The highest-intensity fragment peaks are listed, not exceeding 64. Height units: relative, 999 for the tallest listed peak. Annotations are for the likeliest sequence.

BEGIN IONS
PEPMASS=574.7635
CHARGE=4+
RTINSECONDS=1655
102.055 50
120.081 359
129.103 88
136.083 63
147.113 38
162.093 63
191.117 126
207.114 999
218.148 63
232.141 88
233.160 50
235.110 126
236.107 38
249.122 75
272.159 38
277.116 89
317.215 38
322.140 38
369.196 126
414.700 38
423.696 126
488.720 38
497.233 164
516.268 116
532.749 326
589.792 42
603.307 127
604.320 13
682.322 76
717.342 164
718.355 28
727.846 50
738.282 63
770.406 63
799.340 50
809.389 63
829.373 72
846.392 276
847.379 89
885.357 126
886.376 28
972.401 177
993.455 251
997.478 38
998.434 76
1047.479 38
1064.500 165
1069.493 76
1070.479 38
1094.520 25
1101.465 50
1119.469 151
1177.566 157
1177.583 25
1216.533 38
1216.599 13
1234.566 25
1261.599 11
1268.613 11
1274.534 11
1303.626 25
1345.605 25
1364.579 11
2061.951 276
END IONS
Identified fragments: 232.141 y2 +GR; 369.196 y3 +H; 516.268 y4 +F; 603.307 y5 +S; 717.342 y6 +N; 846.392 y7 +E; 423.696 y7^2; 993.455 y8 +F; 497.233 y8^2; 1064.500 y9 +A; 532.749 y9^2; 1177.583 y10 +I; 2061.951 y17; 235.110 b2 +SF; 322.140 b3 +S; 972.401 b8; 1119.469 b9 +F; 847.379 b14^2; 829.373 y7-NH3; 414.700 y7-H2O^2; 488.720 y8-NH3^2; 1047.479 y9-NH3; 718.355 y12-H2O^2; 1101.465 b9-H2O; 207.114 a2; 102.055 imm. E; 120.081 imm. F
Rank 1: SFSDDKYEFIAFENSFHGR (confident)
Calculated monoisotopic mass: 2295.0233 Da; Bonds covered: 12 of 18; Order taken from the database: S1-F2, D4-E8, G18-R19

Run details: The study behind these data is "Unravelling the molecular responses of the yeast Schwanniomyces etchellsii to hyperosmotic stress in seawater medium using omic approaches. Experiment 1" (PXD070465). Sample conditions: organism: Schwanniomyces etchellsii; strain: CECT 11406; material: yeast cells. The proteins had been digested by trypsin. The mass spectrometer was TripleTOF 6600+.